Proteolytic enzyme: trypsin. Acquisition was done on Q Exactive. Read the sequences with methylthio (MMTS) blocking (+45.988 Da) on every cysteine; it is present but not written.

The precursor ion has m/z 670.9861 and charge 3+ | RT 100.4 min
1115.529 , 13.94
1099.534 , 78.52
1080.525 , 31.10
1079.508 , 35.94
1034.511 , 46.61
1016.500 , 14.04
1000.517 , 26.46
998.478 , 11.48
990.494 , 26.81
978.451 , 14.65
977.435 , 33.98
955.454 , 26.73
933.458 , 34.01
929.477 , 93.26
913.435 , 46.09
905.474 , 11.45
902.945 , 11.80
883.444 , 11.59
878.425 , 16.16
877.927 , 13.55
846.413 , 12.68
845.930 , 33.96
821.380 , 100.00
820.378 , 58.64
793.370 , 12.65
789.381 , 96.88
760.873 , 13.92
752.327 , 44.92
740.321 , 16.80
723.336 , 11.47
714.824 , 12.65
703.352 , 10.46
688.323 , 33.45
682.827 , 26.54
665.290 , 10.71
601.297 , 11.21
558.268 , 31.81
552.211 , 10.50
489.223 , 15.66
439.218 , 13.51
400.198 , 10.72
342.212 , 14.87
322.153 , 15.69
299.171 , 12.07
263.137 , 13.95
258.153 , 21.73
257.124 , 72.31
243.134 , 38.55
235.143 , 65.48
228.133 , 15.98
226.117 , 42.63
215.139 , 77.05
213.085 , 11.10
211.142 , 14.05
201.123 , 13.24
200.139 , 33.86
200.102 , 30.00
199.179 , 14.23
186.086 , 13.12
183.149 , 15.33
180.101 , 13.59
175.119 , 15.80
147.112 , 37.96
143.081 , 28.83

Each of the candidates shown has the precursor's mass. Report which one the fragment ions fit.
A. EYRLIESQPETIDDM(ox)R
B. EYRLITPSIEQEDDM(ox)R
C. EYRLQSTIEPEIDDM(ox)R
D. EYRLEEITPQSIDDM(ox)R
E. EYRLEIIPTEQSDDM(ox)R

D

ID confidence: 0.99
Fragment ions:
y1+ 175.119
y2-CH4SO+ 258.153
y2+ 322.153
y8++ 489.223
y4+ 552.211
y5+ 665.290
y6-CH4SO+ 688.323
y6+ 752.327
b6+ 820.378
a7+ 905.474
y8-CH4SO+ 913.435
b7+ 933.458
y8+ 977.435
b8-H2O+ 1016.500
b8+ 1034.511